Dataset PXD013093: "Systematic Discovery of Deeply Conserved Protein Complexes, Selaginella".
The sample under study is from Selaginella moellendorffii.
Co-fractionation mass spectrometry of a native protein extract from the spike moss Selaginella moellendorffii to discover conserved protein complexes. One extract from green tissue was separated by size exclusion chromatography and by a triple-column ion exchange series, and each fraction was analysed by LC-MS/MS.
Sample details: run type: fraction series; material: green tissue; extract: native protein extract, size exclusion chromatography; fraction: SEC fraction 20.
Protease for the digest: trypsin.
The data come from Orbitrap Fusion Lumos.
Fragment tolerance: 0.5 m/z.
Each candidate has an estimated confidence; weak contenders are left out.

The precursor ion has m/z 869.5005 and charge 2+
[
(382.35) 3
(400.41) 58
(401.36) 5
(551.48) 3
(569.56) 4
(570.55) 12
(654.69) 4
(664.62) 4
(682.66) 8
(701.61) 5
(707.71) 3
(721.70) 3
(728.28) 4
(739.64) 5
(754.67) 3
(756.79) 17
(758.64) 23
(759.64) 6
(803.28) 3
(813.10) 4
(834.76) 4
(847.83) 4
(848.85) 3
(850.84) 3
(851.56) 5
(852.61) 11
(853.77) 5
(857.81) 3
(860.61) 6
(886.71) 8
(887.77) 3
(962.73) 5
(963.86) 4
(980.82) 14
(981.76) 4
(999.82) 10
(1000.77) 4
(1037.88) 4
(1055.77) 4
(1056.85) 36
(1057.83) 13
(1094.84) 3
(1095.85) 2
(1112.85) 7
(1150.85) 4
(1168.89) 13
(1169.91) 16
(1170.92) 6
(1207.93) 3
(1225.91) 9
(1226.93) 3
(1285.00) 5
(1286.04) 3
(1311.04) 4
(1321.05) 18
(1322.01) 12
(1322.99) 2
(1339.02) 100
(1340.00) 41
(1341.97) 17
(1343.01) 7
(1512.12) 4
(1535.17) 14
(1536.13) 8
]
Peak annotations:
- 400.41: y(4)
- 570.55: y(6)
- 701.61: y(7)
- 758.64: y(8)
- 886.71: y(9)
- 999.82: y(10)
- 1056.85: y(11)
- 1169.91: y(12)
- 1285.00: y(13)
- 1341.97: y(14)
- 728.28: y(15)^2+
- 1512.12: y(16)
- 756.79: y(16)^2+
- 569.56: b(6)
- 682.66: b(7)
- 739.64: b(8)
- 852.61: b(9)
- 980.82: b(10)
- 1037.88: b(11)
- 1168.89: b(12)
- 1225.91: b(13)
- 1339.02: b(14)
- 1535.17: b(16)
- 551.48: b(6)-H2O
- 664.62: b(7)-H2O
- 721.70: b(8)-H2O
- 834.76: b(9)-H2O
- 962.73: b(10)-H2O
- 1150.85: b(12)-H2O
- 1207.93: b(13)-H2O
- 1321.05: b(14)-H2O
- 654.69: a(7)
- 1311.04: a(14)
- 401.36: y(4) isotope
- 759.64: y(8) isotope
- 853.77: b(9) isotope
- 887.77: y(9) isotope
- 1000.77: y(10) isotope
- 1057.83: y(11) isotope
- 1170.92: y(12) isotope
- 1226.93: b(13) isotope
- 1286.04: y(13) isotope
- 1322.01: b(14)-H2O isotope
- 1340.00: b(14) isotope
- 1343.01: y(14) isotope
- 1536.13: b(16) isotope
Interpretation: ILGLGDLGLQGMGIPVGK, leaning; or ILGLGDLGIQGMGIPVGK, doubtful